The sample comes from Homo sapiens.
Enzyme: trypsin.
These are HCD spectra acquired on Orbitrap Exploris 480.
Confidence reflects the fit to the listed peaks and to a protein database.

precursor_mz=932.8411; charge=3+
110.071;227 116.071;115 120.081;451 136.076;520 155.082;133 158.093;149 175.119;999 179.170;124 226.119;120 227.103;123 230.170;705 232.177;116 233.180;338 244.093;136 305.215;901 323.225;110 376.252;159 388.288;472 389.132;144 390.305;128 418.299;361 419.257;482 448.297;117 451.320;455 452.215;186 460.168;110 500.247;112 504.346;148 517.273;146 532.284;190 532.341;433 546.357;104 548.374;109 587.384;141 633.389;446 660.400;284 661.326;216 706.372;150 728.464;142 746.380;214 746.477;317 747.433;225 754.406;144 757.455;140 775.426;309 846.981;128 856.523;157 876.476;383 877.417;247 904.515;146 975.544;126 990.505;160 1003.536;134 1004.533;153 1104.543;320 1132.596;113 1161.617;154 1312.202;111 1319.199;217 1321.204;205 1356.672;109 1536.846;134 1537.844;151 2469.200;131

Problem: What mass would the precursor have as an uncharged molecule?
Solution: That works out to 2795.501 Da: (m/z − 1.00728) × 3.

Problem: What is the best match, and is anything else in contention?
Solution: [TMTpro]-NLQSEVEGVK[TMTpro]NIMTQNVER
Match confidence: firm, 99%
Other possibilities: nothing close

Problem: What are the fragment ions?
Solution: y1-NH3 = 158.093, y1 = 175.119, tag ion = 305.215, b1 = 419.257, y4-NH3 = 500.247, a2 = 504.346, y4 = 517.273, b2 = 532.341, b3 = 660.400, y6 = 746.380, b4 = 747.433, b5 = 876.476, y7 = 877.417, b6 = 975.544, y8 = 990.505, y9 = 1104.543, b8 = 1161.617, y10 = 1536.846, y10 13C = 1537.844

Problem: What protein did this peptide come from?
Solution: Vesicle-associated membrane protein 8 (VAMP8, Q9BV40), residues 15 to 33.

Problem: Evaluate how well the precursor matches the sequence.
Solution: The expected m/z is 932.8438, making the error -2.9 ppm.

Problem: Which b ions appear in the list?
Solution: b1, b2, b3, b4, b5, b6 and b8.